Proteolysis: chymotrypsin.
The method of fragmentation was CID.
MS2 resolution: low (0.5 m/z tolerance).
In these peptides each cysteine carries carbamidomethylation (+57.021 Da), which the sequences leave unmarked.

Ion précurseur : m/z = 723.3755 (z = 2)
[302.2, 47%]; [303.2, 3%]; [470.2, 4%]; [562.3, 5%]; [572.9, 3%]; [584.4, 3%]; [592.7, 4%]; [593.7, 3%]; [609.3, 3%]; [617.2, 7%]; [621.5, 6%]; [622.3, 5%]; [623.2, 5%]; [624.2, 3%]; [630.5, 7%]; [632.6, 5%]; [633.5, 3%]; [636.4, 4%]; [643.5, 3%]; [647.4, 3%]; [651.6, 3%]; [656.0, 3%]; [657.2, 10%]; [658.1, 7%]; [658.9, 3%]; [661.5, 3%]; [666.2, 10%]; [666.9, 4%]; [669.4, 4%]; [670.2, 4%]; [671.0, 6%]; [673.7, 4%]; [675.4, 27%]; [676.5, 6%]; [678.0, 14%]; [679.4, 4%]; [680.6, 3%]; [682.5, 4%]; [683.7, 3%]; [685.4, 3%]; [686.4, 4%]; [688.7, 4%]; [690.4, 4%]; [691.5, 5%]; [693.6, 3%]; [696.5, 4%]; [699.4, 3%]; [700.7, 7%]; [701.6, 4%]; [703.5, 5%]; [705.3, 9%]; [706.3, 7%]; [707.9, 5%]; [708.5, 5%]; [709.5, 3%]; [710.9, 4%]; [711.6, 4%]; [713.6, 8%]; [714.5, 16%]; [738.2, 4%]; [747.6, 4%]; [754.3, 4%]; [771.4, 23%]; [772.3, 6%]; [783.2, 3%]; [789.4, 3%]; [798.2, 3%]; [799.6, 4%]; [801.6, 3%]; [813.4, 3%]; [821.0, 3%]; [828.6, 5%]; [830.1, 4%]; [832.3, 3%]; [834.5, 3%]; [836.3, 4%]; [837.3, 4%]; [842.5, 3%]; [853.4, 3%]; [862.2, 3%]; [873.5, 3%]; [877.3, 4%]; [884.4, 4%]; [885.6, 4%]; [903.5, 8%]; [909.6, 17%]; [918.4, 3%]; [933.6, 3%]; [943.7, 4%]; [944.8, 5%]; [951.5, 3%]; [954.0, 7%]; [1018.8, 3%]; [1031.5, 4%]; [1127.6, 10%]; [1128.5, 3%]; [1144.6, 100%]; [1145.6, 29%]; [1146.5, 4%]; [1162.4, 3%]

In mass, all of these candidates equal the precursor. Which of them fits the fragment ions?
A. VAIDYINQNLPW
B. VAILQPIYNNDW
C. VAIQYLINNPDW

The answer is A. Count of matched b and y ions: 10 for A, 3 for B and 3 for C.

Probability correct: 0.99
Identified fragments: 302.2 is y2 +PW, 771.4 is y6, 884.4 is y7 +I, 562.3 is b5, 675.4 is b6 +I, 789.4 is b7 +N, 1031.5 is b9 +QN, 1144.6 is b10 +L, 754.3 is y6-NH3, 1127.6 is b10-NH3, 714.5 is precursor-H2O++, 676.5 is b6 M+1, 1128.5 is b10-NH3 M+1, 1145.6 is b10 M+1